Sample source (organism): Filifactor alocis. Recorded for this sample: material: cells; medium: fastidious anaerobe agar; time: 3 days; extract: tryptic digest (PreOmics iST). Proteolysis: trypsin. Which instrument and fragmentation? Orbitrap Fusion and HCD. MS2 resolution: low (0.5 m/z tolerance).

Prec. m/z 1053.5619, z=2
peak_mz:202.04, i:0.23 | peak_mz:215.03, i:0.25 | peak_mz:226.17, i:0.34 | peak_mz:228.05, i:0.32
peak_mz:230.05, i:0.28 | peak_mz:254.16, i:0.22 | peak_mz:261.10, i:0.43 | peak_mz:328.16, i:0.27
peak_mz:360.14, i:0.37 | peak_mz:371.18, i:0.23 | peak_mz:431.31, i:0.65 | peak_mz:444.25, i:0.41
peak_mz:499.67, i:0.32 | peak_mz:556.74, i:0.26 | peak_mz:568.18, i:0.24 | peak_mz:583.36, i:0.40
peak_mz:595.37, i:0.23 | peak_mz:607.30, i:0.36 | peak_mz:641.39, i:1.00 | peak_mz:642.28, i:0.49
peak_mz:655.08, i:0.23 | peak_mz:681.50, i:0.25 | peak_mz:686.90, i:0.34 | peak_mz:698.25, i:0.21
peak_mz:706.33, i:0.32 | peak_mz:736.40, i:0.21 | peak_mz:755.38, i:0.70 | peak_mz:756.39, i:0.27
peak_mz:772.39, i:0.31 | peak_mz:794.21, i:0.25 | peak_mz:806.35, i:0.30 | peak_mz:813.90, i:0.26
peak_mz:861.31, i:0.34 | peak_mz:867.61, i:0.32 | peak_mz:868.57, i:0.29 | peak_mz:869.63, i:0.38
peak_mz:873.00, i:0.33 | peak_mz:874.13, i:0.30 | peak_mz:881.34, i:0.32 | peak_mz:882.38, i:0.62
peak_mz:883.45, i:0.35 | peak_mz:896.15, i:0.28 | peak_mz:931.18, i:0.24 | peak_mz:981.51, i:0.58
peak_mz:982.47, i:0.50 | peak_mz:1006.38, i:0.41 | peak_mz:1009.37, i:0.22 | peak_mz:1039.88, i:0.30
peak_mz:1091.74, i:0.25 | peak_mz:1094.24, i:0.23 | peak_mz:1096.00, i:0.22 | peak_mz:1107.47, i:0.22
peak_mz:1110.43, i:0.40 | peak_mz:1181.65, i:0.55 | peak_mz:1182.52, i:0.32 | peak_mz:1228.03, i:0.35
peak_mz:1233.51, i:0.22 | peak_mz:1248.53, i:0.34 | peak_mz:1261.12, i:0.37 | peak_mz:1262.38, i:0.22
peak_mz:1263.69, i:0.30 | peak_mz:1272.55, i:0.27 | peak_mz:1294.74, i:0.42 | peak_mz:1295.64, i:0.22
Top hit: GTLTYM[Oxidation]ELAEILNPIAVNK (prob. 99%)
Chemical formula: C94H156N22O30S | Theoretical neutral mass: 2105.1078 Da | Mass error: +0.7 ppm | Cleavages seen: 10 of 18 | Source protein: RNA polymerase sigma factor SigA (sigA, D6GS17) | Observed mass: 2105.109 Da
Annotation: 261.10: y2, 360.14: y3, 431.31: y4, 641.39: y6, 755.38: y7, 981.51: y9, 1110.43: y10, 1181.65: y11, 1294.74: y12, 867.61: y15++, 254.16: b3-H2O, 794.21: b7-H2O, 1107.47: b10-H2O, 642.28: y6 isotope, 756.39: y7 isotope, 1182.52: y11 isotope, 1295.64: y12 isotope